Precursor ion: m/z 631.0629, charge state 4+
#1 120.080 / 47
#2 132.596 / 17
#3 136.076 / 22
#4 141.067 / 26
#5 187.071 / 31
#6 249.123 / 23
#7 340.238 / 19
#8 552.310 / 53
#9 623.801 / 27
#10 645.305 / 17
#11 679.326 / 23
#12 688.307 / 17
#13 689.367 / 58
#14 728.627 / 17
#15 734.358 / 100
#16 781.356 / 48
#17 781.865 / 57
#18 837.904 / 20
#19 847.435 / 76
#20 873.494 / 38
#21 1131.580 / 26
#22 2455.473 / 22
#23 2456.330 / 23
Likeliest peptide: NHPQVSALLGEEDEEALHYLTR (confidence 90%)
Modifications: none
Error: -0.8 ppm
Matched intensity: 74%
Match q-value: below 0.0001
Source protein: Protein SET (SET, Q01105)
Location: 101-122
Species: Homo sapiens
What each peak is:
552.310 y4
689.367 y5
873.494 y7
1131.580 y9
623.801 y10 2+
781.356 y13 2+
837.904 y14 2+
734.358 b7
847.435 b8
679.326 y11-H2O 2+
645.305 b6-H2O
187.071 int. GE
136.076 immonium Y
781.865 y13 2+ iso1

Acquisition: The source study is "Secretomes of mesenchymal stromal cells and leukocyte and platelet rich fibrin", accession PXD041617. Sampled organism(s): Homo sapiens. Sample details: material: L-PRF conditioned medium; extract: conditioned medium, 3 kDa ultrafiltration. Cleaved with trypsin. MS2 spectra: HCD, acquired on LTQ Orbitrap Elite.